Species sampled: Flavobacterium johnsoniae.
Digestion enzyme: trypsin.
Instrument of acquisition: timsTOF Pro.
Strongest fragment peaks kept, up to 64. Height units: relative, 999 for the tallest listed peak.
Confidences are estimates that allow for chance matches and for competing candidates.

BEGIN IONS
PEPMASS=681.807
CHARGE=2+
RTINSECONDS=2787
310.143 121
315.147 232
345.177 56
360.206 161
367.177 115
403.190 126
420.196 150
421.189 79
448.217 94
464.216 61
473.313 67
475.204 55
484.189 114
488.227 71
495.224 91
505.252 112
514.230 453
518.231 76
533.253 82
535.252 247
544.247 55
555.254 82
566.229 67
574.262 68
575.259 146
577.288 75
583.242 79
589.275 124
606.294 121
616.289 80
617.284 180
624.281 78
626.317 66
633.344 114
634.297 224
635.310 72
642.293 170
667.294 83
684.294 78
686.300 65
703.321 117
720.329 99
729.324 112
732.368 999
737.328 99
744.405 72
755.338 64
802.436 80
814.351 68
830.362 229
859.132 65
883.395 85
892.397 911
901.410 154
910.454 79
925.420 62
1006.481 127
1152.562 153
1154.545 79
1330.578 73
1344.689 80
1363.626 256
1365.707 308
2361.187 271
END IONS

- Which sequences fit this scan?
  {"GAWFATSQFGYQ": 0.99}

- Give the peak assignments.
  514.230 is y4 | 315.147 is b3 | 830.362 is y7 | 634.297 is b6 | 642.293 is y5 | 901.410 is y8 | 310.143 is y2 | 703.321 is b7-H2O | 729.324 is y6 | 883.395 is y8-H2O | 533.253 is b5 | 616.289 is b6-H2O | 464.216 is internal TSQF